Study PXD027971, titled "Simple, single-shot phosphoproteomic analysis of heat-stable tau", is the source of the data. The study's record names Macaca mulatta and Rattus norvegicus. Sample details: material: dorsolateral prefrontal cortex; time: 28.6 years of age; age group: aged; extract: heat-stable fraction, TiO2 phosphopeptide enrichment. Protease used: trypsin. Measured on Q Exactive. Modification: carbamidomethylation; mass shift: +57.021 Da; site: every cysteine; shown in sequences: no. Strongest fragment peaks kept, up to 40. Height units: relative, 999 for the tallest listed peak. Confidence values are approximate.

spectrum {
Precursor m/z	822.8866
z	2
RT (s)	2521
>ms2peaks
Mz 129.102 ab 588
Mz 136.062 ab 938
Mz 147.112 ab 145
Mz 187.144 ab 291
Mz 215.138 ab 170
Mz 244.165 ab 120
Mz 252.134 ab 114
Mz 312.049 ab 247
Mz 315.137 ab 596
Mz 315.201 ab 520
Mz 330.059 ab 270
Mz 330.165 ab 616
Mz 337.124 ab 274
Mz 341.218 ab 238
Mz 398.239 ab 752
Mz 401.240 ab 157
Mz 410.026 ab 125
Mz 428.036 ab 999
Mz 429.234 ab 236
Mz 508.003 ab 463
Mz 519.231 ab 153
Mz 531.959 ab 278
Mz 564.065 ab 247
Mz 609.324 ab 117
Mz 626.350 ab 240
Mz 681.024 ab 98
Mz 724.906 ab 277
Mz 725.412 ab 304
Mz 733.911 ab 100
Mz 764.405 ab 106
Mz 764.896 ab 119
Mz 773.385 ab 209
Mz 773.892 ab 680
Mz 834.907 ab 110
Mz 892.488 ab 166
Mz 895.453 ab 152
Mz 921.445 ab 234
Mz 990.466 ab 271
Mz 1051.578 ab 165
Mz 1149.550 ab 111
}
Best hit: TLDVKS[Phospho]PEAKT[Phospho]PAK, probability 99%
PTMs: phosphorylation on S6 and phosphorylation on T11; Calculated monoisotopic mass: 1643.7573 Da; Precursor error: +0.8 ppm; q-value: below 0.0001; Measured neutral mass: 1643.759 Da; Residues the ladder does not order: T1-L2, K5-S6, P7-K10, P12-A13
Peak annotations: 398.24 y4-H3PO4; 773.89 precursor-H3PO4++; 330.17 b3; 129.10 y1-H2O; 315.20 y3; 187.14 a2; 990.47 y9-H3PO4; 626.35 b6-H3PO4; 429.23 b4; 921.45 y8; 215.14 b2; 1051.58 b10-H3PO4; 401.24 a4; 147.11 y1; 1149.55 b10